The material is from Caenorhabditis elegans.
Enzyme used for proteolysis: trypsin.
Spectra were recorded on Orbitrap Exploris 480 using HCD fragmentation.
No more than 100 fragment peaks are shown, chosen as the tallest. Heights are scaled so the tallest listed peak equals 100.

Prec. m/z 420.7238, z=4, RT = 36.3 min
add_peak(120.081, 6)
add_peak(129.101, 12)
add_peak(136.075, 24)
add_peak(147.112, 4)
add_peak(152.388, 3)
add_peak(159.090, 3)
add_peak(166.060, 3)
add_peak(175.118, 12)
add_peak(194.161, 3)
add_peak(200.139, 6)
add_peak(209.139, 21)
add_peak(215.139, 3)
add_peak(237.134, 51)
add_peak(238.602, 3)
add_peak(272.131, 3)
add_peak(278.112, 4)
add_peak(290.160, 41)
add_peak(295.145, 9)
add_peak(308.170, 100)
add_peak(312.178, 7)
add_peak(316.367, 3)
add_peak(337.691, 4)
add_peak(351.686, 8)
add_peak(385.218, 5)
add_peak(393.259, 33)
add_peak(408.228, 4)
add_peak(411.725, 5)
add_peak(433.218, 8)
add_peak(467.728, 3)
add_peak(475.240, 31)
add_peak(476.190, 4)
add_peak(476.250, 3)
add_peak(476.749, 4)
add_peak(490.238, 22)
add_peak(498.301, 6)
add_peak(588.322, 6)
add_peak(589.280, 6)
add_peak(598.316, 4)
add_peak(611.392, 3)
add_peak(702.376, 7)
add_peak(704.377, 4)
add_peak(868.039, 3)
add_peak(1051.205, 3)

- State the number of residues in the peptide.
  Length: 13 residues.

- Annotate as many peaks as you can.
  136.075 is Y immonium, 175.118 is y1+, 238.602 is b4++, 295.145 is b5++, 312.178 is y2+, 351.686 is b6++, 408.228 is y6++, 433.218 is b7++, 475.240 is y3+, 490.238 is b8++, 588.322 is y4+, 589.280 is b5+

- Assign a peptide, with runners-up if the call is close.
  HNSHLIYNLLYHR [99%]

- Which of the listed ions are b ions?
  b4, b5, b6, b7 and b8.

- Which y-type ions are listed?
  y1, y2, y3, y4 and y6.

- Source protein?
  Dymeclin (C47D12.2, Q18668), residues 570 to 582.

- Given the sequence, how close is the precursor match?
  The theoretical value, m/z 420.7246, yields a relative error of -1.9 ppm.